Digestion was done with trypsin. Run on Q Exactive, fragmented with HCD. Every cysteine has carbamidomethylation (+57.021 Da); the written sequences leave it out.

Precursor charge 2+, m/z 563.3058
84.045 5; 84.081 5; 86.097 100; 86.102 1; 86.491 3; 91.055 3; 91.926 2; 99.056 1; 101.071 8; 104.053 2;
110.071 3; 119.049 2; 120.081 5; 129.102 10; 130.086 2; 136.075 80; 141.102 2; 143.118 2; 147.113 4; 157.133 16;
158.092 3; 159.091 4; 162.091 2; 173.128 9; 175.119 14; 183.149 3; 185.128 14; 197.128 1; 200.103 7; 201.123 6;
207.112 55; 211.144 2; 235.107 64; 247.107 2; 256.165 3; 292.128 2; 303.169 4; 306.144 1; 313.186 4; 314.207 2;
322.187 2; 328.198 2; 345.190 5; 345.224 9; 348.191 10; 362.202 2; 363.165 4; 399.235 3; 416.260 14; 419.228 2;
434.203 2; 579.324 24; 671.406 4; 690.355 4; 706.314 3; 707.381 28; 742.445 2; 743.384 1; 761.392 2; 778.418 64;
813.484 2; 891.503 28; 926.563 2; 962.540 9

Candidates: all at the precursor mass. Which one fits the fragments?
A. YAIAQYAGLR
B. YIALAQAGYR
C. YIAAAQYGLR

A - YAIAQYAGLR.

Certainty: very strong, 99%
What each peak is:
- y1+, 175.119
- y3+, 345.224
- y4+, 416.260
- y5+, 579.324
- y6+, 707.381
- y7+, 778.418
- y8+, 891.503
- y9+, 962.540
- b2+, 235.107
- b3+, 348.191
- b4+, 419.228
- y1-NH3+, 158.092
- y3-NH3+, 328.198
- y4-NH3+, 399.235
- y6-NH3+, 690.355
- y7-NH3+, 761.392
- a2+, 207.112
- int AI-CO, 157.133
- int AI, 185.128
- int AQ, 200.103
- int AIA, 256.165
- int QY, 292.128
- int IAQ, 313.186
- int AQY, 363.165
- int AQYA, 434.203
- Imm-Q-NH3, 84.045
- Imm-L/I, 86.097
- Imm-Q, 101.071
- Imm-Y, 136.075